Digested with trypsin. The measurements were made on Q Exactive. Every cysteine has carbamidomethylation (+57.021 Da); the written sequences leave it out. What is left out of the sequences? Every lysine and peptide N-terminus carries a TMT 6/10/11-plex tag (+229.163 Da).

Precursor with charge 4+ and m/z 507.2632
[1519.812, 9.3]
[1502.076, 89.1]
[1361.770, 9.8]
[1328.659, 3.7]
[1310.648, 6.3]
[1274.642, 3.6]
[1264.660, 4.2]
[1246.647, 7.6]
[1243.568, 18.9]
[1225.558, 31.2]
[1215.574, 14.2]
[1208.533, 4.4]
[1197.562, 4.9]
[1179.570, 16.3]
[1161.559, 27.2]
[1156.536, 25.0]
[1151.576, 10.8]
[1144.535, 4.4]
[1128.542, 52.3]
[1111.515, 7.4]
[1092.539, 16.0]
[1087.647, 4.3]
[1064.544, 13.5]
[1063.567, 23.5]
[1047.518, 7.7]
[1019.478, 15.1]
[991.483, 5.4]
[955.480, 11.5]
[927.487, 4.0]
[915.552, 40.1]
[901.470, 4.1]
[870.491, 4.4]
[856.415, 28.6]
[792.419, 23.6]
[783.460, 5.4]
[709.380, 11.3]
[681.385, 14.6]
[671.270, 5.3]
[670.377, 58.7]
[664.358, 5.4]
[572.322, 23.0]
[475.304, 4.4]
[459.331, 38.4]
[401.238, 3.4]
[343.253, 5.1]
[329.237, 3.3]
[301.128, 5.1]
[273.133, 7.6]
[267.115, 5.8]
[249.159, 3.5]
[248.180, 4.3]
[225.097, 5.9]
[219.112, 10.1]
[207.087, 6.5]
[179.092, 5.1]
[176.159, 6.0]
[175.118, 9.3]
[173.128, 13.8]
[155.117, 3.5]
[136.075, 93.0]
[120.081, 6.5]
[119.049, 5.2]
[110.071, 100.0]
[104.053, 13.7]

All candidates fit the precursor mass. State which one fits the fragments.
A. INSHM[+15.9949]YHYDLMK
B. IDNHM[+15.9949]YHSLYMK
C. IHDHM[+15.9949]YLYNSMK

Best fit: B
The counts of b and y ions that match are 4 for A, 10 for B and 1 for C.

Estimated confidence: 0.99
Peak identities:
  104.053 imm M
  110.071 imm H
  136.075 imm Y
  207.087 internal-HS-H2O
  225.097 internal-HS
  273.133 internal-YH-CO
  301.128 internal-YH
  343.253 b1
  572.322 b3
  670.377 y3
  681.385 a4
  709.380 b4
  783.460 y4
  792.419 b5-CH4SO
  856.415 b5
  870.491 y5
  955.480 b6-CH4SO
  991.483 a6
  1019.478 b6
  1092.539 b7-CH4SO
  1128.542 a7
  1156.536 b7
  1179.570 b8-CH4SO
  1215.574 a8
  1225.558 b8-H2O
  1243.568 b8